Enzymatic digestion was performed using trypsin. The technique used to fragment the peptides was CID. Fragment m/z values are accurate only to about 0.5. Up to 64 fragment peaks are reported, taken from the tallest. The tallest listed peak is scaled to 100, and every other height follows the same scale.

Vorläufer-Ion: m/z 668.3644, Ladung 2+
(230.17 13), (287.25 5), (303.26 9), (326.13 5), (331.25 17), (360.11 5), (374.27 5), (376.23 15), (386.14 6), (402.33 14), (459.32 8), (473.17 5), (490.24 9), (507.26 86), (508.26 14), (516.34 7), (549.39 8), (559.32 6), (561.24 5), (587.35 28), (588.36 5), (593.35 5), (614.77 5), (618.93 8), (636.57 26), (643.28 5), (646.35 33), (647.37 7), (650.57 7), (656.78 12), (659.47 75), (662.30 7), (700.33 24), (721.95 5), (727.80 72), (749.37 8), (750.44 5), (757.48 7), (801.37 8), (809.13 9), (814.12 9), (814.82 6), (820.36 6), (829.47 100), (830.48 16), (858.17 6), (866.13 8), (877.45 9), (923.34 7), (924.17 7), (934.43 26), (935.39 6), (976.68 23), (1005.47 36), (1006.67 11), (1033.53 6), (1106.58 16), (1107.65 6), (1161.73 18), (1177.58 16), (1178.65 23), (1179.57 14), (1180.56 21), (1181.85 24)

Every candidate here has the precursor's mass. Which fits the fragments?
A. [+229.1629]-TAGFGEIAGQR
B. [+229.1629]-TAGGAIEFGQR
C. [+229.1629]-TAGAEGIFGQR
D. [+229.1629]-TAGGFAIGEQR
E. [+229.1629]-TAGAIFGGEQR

Option B.

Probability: 0.99
Peak labels: 829.47 [b7], 507.26 [y4], 659.47 [precursor-H2O 2+], 1005.47 [y10], 587.35 [b5], 934.43 [y9], 636.57 [y5], 700.33 [b6], 976.68 [b8], 1161.73 [b10], 331.25 [b1], 830.48 [b7 M+1], 508.26 [y4 M+1], 402.33 [b2], 303.26 [y2 or a1], 490.24 [y4-NH3], 877.45 [y8], 749.37 [y6], 459.32 [b3], 516.34 [b4], 935.39 [y9 M+1], 559.32 [a5], 820.36 [y7], 1033.53 [b9], 374.27 [a2], 360.11 [y3], 750.44 [y6 M+1], 588.36 [b5 M+1]